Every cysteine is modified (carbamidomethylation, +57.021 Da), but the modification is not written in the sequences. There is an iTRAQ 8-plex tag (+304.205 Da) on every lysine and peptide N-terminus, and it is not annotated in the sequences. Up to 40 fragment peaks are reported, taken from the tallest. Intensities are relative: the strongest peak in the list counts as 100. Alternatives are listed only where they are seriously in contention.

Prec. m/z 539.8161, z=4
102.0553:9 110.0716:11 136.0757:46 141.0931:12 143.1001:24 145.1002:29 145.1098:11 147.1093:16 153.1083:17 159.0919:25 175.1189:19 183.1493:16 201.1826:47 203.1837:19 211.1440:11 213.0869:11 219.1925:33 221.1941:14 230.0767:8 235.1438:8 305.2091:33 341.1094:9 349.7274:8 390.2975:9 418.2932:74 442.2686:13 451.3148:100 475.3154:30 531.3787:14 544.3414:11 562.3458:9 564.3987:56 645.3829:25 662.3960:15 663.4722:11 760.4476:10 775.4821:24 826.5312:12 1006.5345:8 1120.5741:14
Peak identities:
102.0553: immonium E
136.0757: immonium Y
183.1493: int. PL-CO
211.1440: int. PL
230.0767: int. DN
305.2091: tag ion
390.2975: a1
418.2932: b1
451.3148: y1
475.3154: b2
544.3414: b3-H2O
562.3458: b3
564.3987: y2
645.3829: b4-H2O
663.4722: y3
826.5312: y4
1006.5345: b7
1120.5741: b8
Match: IGSTVEDNPLYVLK
Confidence: 0.99
Could also be: -
Chemical formula: C84[13C]14H162N22[15N]2O29
Monoisotopic mass: 2155.2350 Da
Precursor mass error: +0.1 ppm
Bond coverage: 9 of 13
Protein: Mast cell carboxypeptidase A (CPA3, P15088)
Position in protein: 145-158
Measured neutral mass: 2155.235 Da

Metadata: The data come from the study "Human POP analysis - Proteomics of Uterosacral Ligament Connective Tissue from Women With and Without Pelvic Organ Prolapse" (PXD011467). The sample under study is from Homo sapiens. Proteins were subjected to digestion with trypsin. Acquired on Q Exactive.